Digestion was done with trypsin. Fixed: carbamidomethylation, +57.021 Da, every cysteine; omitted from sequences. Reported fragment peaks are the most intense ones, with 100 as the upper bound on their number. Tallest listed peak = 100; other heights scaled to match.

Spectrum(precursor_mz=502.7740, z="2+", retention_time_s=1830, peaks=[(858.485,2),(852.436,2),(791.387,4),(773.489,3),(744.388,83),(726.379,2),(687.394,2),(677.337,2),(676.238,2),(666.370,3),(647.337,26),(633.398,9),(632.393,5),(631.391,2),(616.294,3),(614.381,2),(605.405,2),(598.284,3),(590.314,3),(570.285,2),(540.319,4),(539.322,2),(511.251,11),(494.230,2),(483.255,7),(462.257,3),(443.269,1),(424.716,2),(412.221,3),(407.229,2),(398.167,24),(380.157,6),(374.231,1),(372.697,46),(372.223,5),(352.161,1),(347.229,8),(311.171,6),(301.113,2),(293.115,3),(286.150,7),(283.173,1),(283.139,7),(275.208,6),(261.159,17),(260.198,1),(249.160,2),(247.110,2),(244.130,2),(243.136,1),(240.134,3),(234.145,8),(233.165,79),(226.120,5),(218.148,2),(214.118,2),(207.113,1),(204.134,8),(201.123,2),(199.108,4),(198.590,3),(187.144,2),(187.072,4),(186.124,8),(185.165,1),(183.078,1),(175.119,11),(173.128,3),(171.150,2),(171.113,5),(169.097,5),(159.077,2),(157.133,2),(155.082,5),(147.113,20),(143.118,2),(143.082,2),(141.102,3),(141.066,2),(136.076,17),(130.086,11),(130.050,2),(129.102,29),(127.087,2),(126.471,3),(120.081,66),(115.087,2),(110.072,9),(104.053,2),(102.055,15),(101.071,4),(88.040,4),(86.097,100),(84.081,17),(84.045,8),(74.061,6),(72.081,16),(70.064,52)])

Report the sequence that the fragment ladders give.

The precursor has m/z 502.7740 and charge 2+, which gives a neutral mass of 1003.533 Da.

y ladder as read from the C-terminus, with water plus a proton (19.018) as the base:
y1 147.113: +128.095 = K
y2 234.145: +87.032 = S
y3 347.229: +113.084 = L/I
y4 462.257: +115.028 = D
y5 590.314: +128.057 = Q
y6 647.337: +57.023 = G
y7 744.388: +97.051 = P
MH+ minus the last y ion: 260.15 = a mass that would fit F + L/I

So far the sequence reads <gap 260.15>PGQDLSK, with masses in place of the unread parts. I and L are not distinguished.

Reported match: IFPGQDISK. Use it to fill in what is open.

IF accounts for the 260.15 gap (calc. 260.152).
Calculated mass 1003.534 Da; observed 1003.533 Da.

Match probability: 99%
Fragment matches: Imm-P = 70.064; Imm-Q-NH3 = 84.045; Imm-K-NH3 = 84.081; Imm-L/I = 86.097; Imm-D = 88.040; Imm-Q = 101.071; Imm-F = 120.081; internal-PG-CO = 127.087; y1-H2O = 129.102; y1-NH3 = 130.086; y1 = 147.113; internal-PG = 155.082; internal-IS-CO = 173.128; internal-IS = 201.123; a2 = 233.165; y2 = 234.145; b2 = 261.159; internal-PGQ = 283.139; internal-GQD = 301.113; y3 = 347.229; y7²⁺ = 372.697; internal-PGQD = 398.167; y4 = 462.257; internal-PGQDI = 511.251; y5 = 590.314; internal-PGQDIS = 598.284; y6 = 647.337; y7-H2O = 726.379; y7 = 744.388